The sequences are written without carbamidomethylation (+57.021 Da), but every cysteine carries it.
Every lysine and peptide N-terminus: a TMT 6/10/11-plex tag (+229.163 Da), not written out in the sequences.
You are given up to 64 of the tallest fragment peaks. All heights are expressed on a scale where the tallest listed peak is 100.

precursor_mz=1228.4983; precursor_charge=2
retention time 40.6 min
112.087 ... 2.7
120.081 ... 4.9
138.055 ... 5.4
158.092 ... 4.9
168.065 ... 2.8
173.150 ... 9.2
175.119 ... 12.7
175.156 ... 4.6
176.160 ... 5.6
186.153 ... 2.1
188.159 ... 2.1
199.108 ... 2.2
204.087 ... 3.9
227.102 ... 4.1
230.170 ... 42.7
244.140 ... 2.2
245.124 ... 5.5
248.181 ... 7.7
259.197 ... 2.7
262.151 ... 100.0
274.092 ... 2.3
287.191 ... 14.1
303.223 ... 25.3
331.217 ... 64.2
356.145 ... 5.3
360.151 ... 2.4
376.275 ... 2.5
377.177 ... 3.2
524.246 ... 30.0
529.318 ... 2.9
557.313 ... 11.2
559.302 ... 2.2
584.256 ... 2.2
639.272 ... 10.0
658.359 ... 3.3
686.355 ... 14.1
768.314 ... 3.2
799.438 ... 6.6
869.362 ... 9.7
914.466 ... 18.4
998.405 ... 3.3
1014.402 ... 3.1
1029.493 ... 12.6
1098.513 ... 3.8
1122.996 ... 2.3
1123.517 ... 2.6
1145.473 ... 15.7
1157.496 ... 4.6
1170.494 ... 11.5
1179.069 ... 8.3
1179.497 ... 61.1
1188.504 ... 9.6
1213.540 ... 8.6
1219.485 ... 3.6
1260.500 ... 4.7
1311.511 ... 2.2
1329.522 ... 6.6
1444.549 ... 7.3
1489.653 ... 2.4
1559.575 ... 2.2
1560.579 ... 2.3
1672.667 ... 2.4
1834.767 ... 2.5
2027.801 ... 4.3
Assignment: TPEELDDS[Phospho]DFETEDFDSR
Estimated confidence: 0.99
Modifications: phosphorylation on S8
Chemical formula: C97[13C]4H148N22[15N]O46P
Intensity explained: 84%
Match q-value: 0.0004
Species: Danio rerio
Order taken from the database: P2-E3
Assigned peaks: immonium R-NH3 = 112.09 | immonium F = 120.08 | y1-NH3 = 158.09 | y1 = 175.12 | PE-CO internal = 199.11 | PE internal = 227.10 | whole tag = 230.17 | y2-H2O = 244.14 | y2-NH3 = 245.12 | y2 = 262.15 | a1 = 303.22 | b1 = 331.22 | PEE internal = 356.15 | y3-NH3 = 360.15 | y3 = 377.18 | y4 = 524.25 | a3 = 529.32 | b3 = 557.31 | PEELD internal = 584.26 | y5 = 639.27 | a4 = 658.36 | b4 = 686.36 | y6 = 768.31 | b5 = 799.44 | y7 = 869.36 | b6 = 914.47 | y8 = 998.41 | y17-H3PO4++ = 1014.40 | b7 = 1029.49 | b8-H3PO4 = 1098.51 | y9 = 1145.47 | precursor-H3PO4++ = 1179.50 | b9-H3PO4 = 1213.54 | precursor-H2O++ = 1219.49 | y10 = 1260.50 | b9 = 1311.51 | y11-H3PO4 = 1329.52 | y12-H3PO4 = 1444.55 | b11-H3PO4 = 1489.65 | y13-H3PO4 = 1559.58 | y13-H3PO4 M+1 = 1560.58 | y14-H3PO4 = 1672.67 | b14-H3PO4 = 1834.77 | y17-H3PO4 = 2027.80

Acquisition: This sample is of Danio rerio origin. Sample details: material: liver; extract: IMAC phosphopeptide enrichment; tmt mix: wild type and elovl6 knockout livers. Proteolysis: trypsin. Spectra were acquired by HCD fragmentation; the instrument was Q Exactive Plus.